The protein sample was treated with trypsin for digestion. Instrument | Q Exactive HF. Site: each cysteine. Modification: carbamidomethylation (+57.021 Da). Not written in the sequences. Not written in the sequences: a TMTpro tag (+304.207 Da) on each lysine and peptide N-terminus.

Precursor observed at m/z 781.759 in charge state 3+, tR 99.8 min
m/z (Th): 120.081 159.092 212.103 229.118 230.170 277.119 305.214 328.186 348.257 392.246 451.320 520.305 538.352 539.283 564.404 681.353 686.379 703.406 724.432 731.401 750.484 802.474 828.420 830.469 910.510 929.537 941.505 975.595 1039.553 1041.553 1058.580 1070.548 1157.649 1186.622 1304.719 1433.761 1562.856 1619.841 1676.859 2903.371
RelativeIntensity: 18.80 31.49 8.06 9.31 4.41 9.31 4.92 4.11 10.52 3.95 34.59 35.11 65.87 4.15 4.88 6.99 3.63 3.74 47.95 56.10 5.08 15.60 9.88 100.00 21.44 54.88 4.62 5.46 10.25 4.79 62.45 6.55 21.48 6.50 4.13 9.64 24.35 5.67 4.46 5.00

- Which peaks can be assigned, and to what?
  451.320 y1 +K; 538.352 y2 +S; 724.432 y3 +W; 910.510 y4 +W; 1039.553 y5 +E; 1186.622 y6 +F; 392.246 b1 +S; 520.305 b2 +Q; 731.401 b4 +PN; 830.469 b5 +V; 929.537 b6 +V; 1058.580 b7 +E; 1157.649 b8 +V; 1304.719 b9 +F; 1433.761 b10 +E; 1619.841 b11 +W; 1041.553 b7-17; 703.406 a4; 802.474 a5; 212.103 internal PN; 229.118 internal VE; 277.119 internal FE; 328.186 internal VVE; 539.283 internal PNVVE; 120.081 Imm-F; 159.092 Imm-W; 305.214 tag ion

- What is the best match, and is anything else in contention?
  SQPNVVEVFEWWSK
P(correct): 99%